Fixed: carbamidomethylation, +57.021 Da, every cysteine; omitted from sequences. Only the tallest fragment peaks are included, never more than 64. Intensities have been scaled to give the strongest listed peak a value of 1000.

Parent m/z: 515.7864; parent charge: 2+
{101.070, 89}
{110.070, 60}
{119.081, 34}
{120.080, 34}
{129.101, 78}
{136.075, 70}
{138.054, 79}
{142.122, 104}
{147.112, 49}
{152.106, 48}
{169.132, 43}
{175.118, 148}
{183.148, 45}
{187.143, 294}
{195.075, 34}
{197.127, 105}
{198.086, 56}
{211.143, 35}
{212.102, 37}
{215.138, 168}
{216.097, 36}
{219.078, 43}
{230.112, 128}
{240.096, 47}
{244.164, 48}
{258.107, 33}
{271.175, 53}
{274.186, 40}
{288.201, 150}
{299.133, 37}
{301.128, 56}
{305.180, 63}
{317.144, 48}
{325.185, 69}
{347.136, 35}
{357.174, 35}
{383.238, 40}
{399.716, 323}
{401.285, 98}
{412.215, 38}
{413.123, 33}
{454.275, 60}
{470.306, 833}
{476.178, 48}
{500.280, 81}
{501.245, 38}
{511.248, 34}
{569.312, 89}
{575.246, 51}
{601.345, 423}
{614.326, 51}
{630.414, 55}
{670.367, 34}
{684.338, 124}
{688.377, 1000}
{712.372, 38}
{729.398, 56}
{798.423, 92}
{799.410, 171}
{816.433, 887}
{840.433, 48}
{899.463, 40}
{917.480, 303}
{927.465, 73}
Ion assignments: 101.070 immonium Q; 175.118 y1+; 187.143 a2+; 197.127 b2-H2O+; 198.086 int(QS(-h2o)); 212.102 int(TQ-H2O); 215.138 b2+; 219.078 int(M(ox)A); 230.112 int(TQ); 271.175 y2-NH3+; 288.201 y2+; 299.133 int(TQS(-h2o)); 325.185 b3-H2O+; 399.716 y7-H2O++; 401.285 y3+; 412.215 b4+; 670.367 y6-H2O+; 688.377 y6+; 798.423 y7-H2O+; 799.410 y7-NH3+; 816.433 y7+; 899.463 y8-H2O+; 917.480 y8+
Proposed sequence: LTQS(-h2o)M(ox)AIIR [0.50]
Measured neutral mass: 1029.558 Da

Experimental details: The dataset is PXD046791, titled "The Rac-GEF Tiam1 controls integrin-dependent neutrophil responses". Organism: Mus musculus. The sample: material: neutrophils; treatment: fMLP; bait GST-Rac1-G15A; extract: GST-Rac1-G15A pull-down, high-pH reversed-phase fractions. The peptides result from digestion with trypsin. Mass spectrometer: Orbitrap Fusion Lumos. Fragmentation method: HCD.